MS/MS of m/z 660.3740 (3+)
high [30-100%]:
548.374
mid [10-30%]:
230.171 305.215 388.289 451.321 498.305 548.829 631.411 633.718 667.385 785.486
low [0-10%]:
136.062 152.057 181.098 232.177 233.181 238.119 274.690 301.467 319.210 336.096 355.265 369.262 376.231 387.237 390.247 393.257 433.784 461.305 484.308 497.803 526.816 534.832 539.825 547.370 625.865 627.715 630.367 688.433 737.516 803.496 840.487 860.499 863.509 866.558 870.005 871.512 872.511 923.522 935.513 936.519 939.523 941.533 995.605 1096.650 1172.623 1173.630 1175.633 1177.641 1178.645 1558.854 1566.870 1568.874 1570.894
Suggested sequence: (tmtpro)-K(tmtpro)EETPGT(ph)PK(tmtpro) 0.99
Mods: a TMTpro tag on the N-terminus, a TMTpro tag on K1, phosphorylation on T7 and a TMTpro tag on K9
Elemental formula: C66[13C]21H147N14[15N]6O28P
Precursor mass error: +2.2 ppm
Bonds covered: 7 of 8
Protein: Translocation protein SEC62 (Sec62, Q8BU14)
Residues: 152-160
Species: Mus musculus
Observed mass: 1978.100 Da
Peaks accounted for:
- 274.690: y2^2
- 305.215: intact tag
- 336.096: internal-PGT(ph)
- 369.262: b1^2
- 433.784: b2^2
- 451.321: y1
- 498.305: b3^2
- 539.825: b4-H2O^2
- 548.374: y2
- 548.829: b4^2
- 625.865: b6^2
- 627.715: parent-H3PO4^3
- 631.411: y3-H3PO4
- 667.385: b7-H3PO4^2
- 688.433: y4-H3PO4
- 737.516: b1
- 785.486: y5-H3PO4
- 866.558: b2
- 995.605: b3
- 1096.650: b4

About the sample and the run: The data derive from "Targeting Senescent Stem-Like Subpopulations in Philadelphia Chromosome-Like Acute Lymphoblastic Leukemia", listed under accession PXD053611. Organism(s): Mus musculus. The protease used was trypsin. Tandem mass spectra were obtained on Q Exactive HF by means of HCD fragmentation.